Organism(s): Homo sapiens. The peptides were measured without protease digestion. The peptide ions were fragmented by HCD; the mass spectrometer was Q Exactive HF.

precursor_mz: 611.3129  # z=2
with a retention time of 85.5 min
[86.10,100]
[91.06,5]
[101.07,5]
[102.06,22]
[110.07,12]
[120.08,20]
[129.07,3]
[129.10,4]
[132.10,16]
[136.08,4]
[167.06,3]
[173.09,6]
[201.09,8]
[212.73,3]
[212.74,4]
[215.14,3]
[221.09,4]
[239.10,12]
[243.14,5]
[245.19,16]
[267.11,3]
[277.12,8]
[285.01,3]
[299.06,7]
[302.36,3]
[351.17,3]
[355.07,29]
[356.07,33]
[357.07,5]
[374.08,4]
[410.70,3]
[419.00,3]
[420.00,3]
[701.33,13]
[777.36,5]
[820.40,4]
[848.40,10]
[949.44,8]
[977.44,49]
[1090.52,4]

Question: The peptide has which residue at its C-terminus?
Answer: Residue: leucine or isoleucine (L/I).

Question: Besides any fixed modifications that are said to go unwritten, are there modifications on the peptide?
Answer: No modification to report.

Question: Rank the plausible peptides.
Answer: AEERSQFEIL (very strong, 99%)

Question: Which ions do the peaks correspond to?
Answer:
Imm-L/I 86.10
Imm-Q 101.07
Imm-E 102.06
Imm-F 120.08
y1 132.10
a2 173.09
b2 201.09
internal EI-CO 215.14
internal EI 243.14
y2 245.19
internal FE 277.12
b6++ 351.17
b6 701.33
a7 820.40
b7 848.40
a8 949.44
b8 977.44
b9 1090.52

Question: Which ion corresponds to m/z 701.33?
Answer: m/z 701.33, ion b6, the first 6 residues (AEERSQ), charge 1+.